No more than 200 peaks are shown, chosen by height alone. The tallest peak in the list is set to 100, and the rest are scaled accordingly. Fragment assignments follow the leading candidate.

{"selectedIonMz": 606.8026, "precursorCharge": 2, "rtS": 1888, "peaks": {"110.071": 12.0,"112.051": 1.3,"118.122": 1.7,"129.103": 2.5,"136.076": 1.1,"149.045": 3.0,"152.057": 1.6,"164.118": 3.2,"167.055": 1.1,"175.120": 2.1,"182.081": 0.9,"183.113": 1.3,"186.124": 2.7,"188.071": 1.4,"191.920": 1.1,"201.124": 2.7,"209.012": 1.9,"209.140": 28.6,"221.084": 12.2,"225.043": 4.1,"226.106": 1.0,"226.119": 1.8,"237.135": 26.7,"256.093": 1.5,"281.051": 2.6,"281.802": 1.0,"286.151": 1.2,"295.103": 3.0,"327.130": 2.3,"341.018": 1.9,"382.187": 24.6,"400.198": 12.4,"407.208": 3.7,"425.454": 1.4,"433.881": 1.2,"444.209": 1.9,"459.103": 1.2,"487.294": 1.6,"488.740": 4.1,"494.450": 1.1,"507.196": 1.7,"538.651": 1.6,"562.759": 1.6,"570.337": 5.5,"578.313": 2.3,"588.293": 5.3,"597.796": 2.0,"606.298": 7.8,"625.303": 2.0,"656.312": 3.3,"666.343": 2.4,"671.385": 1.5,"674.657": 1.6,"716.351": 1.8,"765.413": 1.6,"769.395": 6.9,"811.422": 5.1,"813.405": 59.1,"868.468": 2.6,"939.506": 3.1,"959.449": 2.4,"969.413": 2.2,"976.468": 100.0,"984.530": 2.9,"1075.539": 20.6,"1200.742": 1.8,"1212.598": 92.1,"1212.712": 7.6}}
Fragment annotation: 175.120 [y1 +R] | 588.293 [y5] | 716.351 [y6 +Q] | 813.405 [y7 +P] | 407.208 [y7^2+] | 976.468 [y8 +Y] | 488.740 [y8^2+] | 1075.539 [y9 +V] | 237.135 [b2 +HV] | 400.198 [b3 +Y] | 286.151 [y2-NH3] | 959.449 [y8-NH3] | 382.187 [b3-H2O] | 209.140 [a2] | 597.796 [precursor-H2O^2+] | 1212.598 [precursor] | 226.119 [internal PQ] | 110.071 [imm H] | 136.076 [imm Y]
Proposed peptide: HVYPQPGMQR (confident)
Molecular formula: C53H81N17O14S; Calculated monoisotopic mass: 1211.5870 Da; Mass error: +3.0 ppm; Explained intensity: 76%; Cleavages seen: 6 of 9; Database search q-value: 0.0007
Likely interfering peptide: DASAVIEHTNR, 2+, precursor 606.80. Ions: 444.209 [b5] | 656.312 [y5] | 769.395 [y6] | 868.468 [y7] | 939.506 [y8]

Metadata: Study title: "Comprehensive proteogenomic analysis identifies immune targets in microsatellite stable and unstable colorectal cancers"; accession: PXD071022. Sampled organism(s): Homo sapiens. Note that the peptides were measured with no protease digestion. The mass spectrometer was Orbitrap Ascend.